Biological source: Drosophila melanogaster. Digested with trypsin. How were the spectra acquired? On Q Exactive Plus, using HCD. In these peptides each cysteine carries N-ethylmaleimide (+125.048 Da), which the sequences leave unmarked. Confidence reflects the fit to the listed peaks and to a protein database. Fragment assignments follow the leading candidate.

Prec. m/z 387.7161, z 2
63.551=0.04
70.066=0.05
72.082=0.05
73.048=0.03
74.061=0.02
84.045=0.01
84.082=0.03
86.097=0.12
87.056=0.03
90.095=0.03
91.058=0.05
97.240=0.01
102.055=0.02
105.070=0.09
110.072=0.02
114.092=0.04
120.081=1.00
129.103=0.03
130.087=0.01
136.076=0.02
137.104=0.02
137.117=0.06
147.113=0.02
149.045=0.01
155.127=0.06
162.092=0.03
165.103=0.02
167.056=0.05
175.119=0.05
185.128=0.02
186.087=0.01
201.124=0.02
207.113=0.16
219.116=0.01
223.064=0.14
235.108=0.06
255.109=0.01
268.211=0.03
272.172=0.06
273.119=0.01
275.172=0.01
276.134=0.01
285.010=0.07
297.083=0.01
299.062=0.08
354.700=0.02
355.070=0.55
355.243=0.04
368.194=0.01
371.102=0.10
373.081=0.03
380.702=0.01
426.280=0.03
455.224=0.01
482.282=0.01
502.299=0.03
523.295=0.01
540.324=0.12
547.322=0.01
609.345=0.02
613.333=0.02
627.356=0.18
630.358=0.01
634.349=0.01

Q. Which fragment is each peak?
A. y1 (155.127), y2 (268.211), y3 (355.243), y4 (426.280), y5 (540.324), y6 (627.356), b2 (235.108), y1-H2O (137.117), y5-NH3 (523.295), y6-H2O (609.345), a2 (207.113), NA internal (186.087), SL internal (201.124), SNA-H2O internal (255.109), SNA internal (273.119), imm. L/I (86.097), imm. N (87.056), imm. F (120.081)

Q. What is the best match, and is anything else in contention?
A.
- FSNASLK(+8.01) | 99%

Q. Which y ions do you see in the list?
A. y1, y2, y3, y4, y5 and y6.

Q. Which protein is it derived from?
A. IGF-II mRNA-binding protein, isoform L (Imp, M9NF14), residues 396 to 402.

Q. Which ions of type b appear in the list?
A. b2.